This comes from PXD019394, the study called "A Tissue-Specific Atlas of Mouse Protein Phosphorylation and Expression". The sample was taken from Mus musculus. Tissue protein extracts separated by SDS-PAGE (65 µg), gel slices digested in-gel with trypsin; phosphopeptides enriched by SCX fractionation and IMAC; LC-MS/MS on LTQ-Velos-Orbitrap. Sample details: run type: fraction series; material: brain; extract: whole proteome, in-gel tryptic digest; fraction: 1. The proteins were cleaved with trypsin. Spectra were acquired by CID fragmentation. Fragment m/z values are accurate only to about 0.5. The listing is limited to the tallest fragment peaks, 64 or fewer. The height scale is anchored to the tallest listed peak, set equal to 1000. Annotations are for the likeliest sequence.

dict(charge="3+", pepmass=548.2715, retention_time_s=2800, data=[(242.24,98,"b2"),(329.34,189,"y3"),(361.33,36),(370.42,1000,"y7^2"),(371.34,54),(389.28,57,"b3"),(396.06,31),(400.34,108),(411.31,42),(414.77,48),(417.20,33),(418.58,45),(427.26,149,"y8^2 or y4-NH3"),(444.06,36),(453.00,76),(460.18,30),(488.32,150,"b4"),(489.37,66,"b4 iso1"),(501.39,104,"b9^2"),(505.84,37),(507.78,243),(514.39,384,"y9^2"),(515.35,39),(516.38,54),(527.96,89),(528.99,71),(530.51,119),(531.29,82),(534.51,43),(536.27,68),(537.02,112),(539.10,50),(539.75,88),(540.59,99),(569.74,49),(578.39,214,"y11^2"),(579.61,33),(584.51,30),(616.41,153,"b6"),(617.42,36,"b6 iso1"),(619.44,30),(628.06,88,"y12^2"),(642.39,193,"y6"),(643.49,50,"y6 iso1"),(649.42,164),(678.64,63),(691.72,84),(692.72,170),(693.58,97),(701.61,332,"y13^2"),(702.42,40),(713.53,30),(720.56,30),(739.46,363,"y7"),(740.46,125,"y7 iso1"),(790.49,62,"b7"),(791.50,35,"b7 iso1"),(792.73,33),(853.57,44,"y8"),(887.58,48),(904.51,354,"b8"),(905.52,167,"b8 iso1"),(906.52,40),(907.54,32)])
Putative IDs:
- IQFVGAC(+71.04)NPPTDPGR | moderate